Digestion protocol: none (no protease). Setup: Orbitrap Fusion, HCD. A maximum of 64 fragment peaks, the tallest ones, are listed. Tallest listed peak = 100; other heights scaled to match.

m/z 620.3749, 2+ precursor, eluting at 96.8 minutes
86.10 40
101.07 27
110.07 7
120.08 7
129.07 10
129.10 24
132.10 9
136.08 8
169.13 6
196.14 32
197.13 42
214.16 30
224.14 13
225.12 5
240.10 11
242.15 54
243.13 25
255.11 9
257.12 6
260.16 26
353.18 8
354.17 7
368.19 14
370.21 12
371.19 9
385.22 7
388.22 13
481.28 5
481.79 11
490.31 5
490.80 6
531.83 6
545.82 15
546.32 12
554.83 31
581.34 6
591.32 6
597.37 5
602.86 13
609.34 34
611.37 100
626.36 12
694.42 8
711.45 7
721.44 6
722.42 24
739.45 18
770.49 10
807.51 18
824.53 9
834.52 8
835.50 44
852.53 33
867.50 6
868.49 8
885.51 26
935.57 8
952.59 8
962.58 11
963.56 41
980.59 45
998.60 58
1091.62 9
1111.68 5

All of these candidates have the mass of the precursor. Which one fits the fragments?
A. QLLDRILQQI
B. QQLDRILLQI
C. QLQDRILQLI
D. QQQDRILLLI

A, namely QLLDRILQQI. How many b and y ions does each candidate match? 14 for A, 9 for B, 7 for C and 4 for D.

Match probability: 99%
Labelled peaks: 611.37 (p-H2O 2+) | 998.60 (y8) | 242.15 (b2) | 980.59 (b8) | 835.50 (b7-NH3) | 963.56 (b8-NH3) | 86.10 (immonium L/I) | 609.34 (b5-NH3) | 852.53 (b7) | 554.83 (b9 2+) | 214.16 (a2) | 101.07 (a1) | 885.51 (y7) | 260.16 (y2) | 243.13 (y2-NH3) | 722.42 (b6-NH3) | 739.45 (b6) | 545.82 (b9-H2O 2+) | 224.14 (b2-H2O) | 388.22 (y3) | 546.32 (b9-NH3 2+) | 626.36 (b5) | 370.21 (y3-H2O) | 481.79 (b8-H2O 2+) | 962.58 (b8-H2O) | 770.49 (y6) | 132.10 (y1) | 1091.62 (b9-NH3) | 371.19 (y3-NH3) | 824.53 (a7) | 952.59 (a8) | 834.52 (b7-H2O) | 868.49 (y7-NH3) | 711.45 (a6) | 385.22 (int. LDR) | 721.44 (b6-H2O) | 490.80 (b8 2+) | 257.12 (int. QQ) | 867.50 (y7-H2O) | 225.12 (b2-NH3) | 1111.68 (y9)